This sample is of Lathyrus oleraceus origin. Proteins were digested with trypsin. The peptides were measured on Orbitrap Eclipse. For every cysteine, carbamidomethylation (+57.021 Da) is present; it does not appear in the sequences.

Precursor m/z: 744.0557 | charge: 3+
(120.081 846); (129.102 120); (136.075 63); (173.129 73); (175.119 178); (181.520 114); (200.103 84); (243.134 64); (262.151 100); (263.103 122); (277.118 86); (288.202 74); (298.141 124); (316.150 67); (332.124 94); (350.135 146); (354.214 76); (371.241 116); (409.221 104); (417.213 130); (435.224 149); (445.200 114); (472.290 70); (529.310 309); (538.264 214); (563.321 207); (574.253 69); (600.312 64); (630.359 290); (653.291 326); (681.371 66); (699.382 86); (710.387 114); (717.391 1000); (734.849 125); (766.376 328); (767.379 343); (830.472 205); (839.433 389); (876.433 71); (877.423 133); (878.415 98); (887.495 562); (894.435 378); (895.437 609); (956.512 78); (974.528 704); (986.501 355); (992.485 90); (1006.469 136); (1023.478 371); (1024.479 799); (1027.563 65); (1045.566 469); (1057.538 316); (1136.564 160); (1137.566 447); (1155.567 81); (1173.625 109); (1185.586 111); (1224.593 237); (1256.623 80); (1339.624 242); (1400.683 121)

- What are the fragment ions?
  120.081 [immonium F], 136.075 [immonium Y], 175.119 [y1], 200.103 [internal AQ], 277.118 [internal FE], 354.214 [y3-17], 371.241 [y3], 435.224 [internal YTAV], 472.290 [y4], 529.310 [y5], 563.321 [b5], 630.359 [y6], 699.382 [y7-18], 710.387 [b6], 717.391 [y7], 830.472 [y8], 839.433 [b7], 887.495 [y9], 956.512 [y10-18], 974.528 [y10], 986.501 [b8], 1027.563 [y11-18], 1045.566 [y11], 1057.538 [b9], 1173.625 [y12], 1185.586 [b10], 1256.623 [b11], 1400.683 [b13]

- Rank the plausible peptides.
  KYTAVFEFAQASGISTGTPVR
Confidence: 99%
Likely interfering peptide: FDSLEQLDEFSR [z=2] - 262.151 [y2], 263.103 [b2], 350.135 [b3], 409.221 [y3], 538.264 [y4], 653.291 [y5], 766.376 [y6], 894.435 [y7], 1023.478 [y8], 1136.564 [y9]